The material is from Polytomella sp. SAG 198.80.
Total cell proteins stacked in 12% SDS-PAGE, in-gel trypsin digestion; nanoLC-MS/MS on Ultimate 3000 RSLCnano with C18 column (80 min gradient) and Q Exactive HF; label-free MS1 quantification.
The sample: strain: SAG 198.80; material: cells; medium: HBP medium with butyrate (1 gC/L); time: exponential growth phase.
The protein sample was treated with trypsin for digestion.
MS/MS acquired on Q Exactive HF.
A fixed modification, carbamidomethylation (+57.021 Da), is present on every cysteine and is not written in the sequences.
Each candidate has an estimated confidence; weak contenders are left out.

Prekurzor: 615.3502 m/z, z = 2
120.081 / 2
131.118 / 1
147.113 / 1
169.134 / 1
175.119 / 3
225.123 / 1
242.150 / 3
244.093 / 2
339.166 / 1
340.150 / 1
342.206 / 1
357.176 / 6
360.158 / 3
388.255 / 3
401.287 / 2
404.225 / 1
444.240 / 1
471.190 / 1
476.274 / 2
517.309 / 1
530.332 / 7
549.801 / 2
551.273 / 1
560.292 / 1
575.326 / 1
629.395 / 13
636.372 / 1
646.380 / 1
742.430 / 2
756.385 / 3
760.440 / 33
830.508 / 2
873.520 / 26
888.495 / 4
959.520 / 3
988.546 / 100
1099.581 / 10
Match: LQDIMVELLR
Confidence: 99%
Modifications: none; Theoretical neutral mass: 1228.6849 Da; Error: +0.7 ppm; Explained intensity: 85%; Bonds covered: 7 of 9; Observed mass: 1228.686 Da
Annotated peaks: 175.119 (y1+); 225.123 (b2-NH3+); 242.150 (b2+); 244.093 (internal QD); 339.166 (b3-H2O+); 340.150 (b3-NH3+); 357.176 (b3+); 360.158 (internal DIM); 401.287 (y3+); 530.332 (y4+); 549.801 (y9-H2O++); 629.395 (y5+); 742.430 (y6-H2O+); 760.440 (y6+); 873.520 (y7+); 988.546 (y8+); 1099.581 (y9-NH3+)